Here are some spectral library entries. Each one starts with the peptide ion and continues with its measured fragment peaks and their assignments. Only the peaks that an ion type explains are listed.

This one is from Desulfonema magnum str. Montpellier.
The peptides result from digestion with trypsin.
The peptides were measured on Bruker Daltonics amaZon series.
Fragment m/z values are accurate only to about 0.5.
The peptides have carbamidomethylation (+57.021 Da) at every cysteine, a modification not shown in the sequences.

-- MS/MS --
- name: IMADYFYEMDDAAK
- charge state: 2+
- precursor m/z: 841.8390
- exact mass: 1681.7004
mz|I(rel)|Annotation
245.1|0.139|b2
289.1|0.090|y3
519.2|0.192|y5
594.2|0.170|b5
627.2|0.113|y10++
650.3|0.313|y6
719.6|0.160|y12++
741.4|0.455|b6
779.3|0.675|y7
833.3|0.435|p-H2O++
904.5|0.382|b7
942.4|1.000|y8
1033.6|0.110|b8
1089.4|0.458|y9
1164.4|0.267|b9
Certainty: high, 99%

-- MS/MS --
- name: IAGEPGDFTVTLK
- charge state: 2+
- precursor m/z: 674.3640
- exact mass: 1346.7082
mz|I(rel)|Annotation
185.0|0.070|b2
343.2|0.092|a4 or y3-H2O
361.2|0.110|y3
371.2|0.397|b4
489.7|0.197|y9++
561.3|0.049|y5
582.3|0.064|y11++
618.1|0.088|y12++
640.3|0.084|b7
665.2|0.159|p-H2O++
787.2|0.023|b8
862.6|0.034|y8-H2O
880.4|0.051|y8
977.6|1.000|y9
987.5|0.070|b10
1163.7|0.066|y11
Certainty: high, 99%

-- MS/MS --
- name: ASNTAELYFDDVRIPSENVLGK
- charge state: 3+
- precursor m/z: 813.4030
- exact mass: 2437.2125
mz|I(rel)|Annotation
427.3|0.245|b5-H2O
445.2|0.145|b5
574.2|0.063|b6
606.4|0.301|y11++
670.3|0.133|b7-NH3
687.4|0.078|b7
721.4|0.138|y13++
760.9|0.177|y20+++
795.2|0.133|y14++
798.4|0.413|b14++
843.6|0.089|y8
932.6|0.331|y16++
980.6|0.073|b9-NH3
1033.1|0.085|y18++
1061.4|0.096|b19++
1140.5|0.066|y20++
1994.1|1.000|y17
2166.1|0.239|y19
Certainty: high, 99%

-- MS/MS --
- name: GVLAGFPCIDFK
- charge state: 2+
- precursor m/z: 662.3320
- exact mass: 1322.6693
mz|I(rel)|Annotation
294.2|0.284|y2
341.2|0.167|b4
409.4|0.358|y3
527.3|0.205|b6-H2O
528.2|0.304|y9++
545.4|0.526|b6
584.4|0.256|y10++
642.4|0.180|b7
653.0|0.749|p-H2O++
779.5|1.000|y6
915.7|0.261|b9
926.4|0.309|y7
983.6|0.209|y8
1030.6|0.172|b10
1031.7|0.077|b10 13C
1054.7|0.102|y9
Certainty: high, 99%